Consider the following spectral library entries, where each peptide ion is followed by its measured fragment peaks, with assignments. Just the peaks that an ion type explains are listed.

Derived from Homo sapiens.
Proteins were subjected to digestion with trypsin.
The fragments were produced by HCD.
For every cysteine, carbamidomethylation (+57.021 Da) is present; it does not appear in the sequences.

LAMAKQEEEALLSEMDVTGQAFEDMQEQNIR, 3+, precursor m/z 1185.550
120.080 142 immonium F
175.118 495 y1
185.128 133 b2
217.081 192 internal SE
287.134 139 internal TGQ
288.201 198 y2
402.244 336 y3
463.145 242 internal SEMD
530.302 513 y4
551.263 328 b10++
607.807 172 b11++
608.305 234 b11++ iso1
643.351 158 b6
659.344 498 y5
772.398 191 b7
787.403 440 y6
901.438 172 b8
918.439 347 y7
1030.487 225 b9
1033.468 608 y8
1101.521 504 b10
1162.512 614 y9
1214.605 517 b11
1309.575 999 y10
1327.686 459 b12
1380.616 698 y11
1414.714 195 b13
1508.671 197 y12
1565.698 567 y13
1666.734 561 y14
Assignment confidence: 0.99

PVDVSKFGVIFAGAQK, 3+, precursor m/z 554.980
120.081 321 immonium F
129.102 707 y1-H2O
130.086 98 y1-NH3
147.112 115 y1
169.133 999 a2
187.107 172 internal VS
197.128 237 b2
200.102 89 internal AQ
215.102 77 internal VD
216.133 294 internal SK
257.160 96 y2-H2O
258.143 194 y2-NH3
275.169 107 y2
312.154 362 b3
328.162 91 internal AGAQ
346.209 70 y3
347.168 120 internal FAGA
383.227 99 a4
403.228 325 y4
411.223 107 b4
474.266 380 y5
519.293 79 y10++
621.333 599 y6
734.414 490 y7
833.488 125 y8
890.505 333 y9
1037.573 310 y10
Assignment confidence: 0.90

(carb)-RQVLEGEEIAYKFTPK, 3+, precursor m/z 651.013
120.081 182 immonium F
129.102 871 y1-H2O
130.086 106 y1-NH3
136.076 335 immonium Y
147.113 310 y1
187.071 223 internal EG
226.155 134 y2-H2O
244.165 549 y2
292.165 127 internal YK
316.114 137 internal EGE
335.187 125 b5++
345.212 243 y3
427.240 381 b3
474.270 140 y4-H2O
492.284 181 y4
540.281 100 b9-H2O++
540.324 526 b4
620.377 212 y5
669.366 509 b5
726.387 482 b6
783.441 410 y6
827.434 111 a7
854.479 621 y7
855.428 630 b7
956.477 256 a8
967.449 271 b8-NH3
967.557 203 y8
984.473 999 b8
1097.564 108 b9
1168.599 194 b10
1331.658 100 b11
Assignment confidence: 0.99